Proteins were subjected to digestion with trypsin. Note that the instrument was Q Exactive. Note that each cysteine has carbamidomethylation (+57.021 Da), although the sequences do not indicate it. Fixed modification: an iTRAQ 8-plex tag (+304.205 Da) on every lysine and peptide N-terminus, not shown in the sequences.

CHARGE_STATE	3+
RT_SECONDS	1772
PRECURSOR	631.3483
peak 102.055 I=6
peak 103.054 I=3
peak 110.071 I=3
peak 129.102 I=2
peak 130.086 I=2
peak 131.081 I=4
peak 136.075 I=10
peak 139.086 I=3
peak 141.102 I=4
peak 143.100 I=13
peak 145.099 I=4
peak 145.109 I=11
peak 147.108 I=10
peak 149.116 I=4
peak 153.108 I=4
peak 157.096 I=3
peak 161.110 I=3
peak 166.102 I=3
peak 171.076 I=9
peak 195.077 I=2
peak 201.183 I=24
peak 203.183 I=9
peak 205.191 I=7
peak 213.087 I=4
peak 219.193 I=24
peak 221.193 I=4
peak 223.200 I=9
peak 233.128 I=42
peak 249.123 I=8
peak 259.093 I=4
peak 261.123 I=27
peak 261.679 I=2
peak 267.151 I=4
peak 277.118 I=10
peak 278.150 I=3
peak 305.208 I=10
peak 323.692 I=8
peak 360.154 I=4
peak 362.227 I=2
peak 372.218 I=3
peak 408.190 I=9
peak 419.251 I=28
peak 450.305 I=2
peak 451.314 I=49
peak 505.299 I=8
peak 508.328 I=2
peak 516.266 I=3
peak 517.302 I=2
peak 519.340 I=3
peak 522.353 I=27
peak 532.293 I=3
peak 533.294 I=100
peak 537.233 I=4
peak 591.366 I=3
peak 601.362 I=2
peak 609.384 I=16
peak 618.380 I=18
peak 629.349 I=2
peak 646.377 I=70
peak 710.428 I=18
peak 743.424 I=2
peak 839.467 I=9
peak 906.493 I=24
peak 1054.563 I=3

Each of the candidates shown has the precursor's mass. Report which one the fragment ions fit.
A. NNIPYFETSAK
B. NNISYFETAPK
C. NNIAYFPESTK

Pick A, NNIPYFETSAK. Matched ions (b and y): 11 for A, 4 for B and 4 for C.

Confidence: 99%
Matched peaks: 451.314 -> y1, 522.353 -> y2, 261.679 -> y2(2+), 609.384 -> y3, 710.428 -> y4, 839.467 -> y5, 419.251 -> b1, 533.294 -> b2, 646.377 -> b3, 743.424 -> b4, 906.493 -> b5, 591.366 -> y3-18, 516.266 -> b2-17, 629.349 -> b3-17, 505.299 -> a2, 618.380 -> a3, 233.128 -> int. PY-28, 249.123 -> int. FE-28, 261.123 -> int. PY, 277.118 -> int. FE, 408.190 -> int. PYF, 537.233 -> int. PYFE, 102.055 -> imm(E), 136.075 -> imm(Y), 305.208 -> tag ion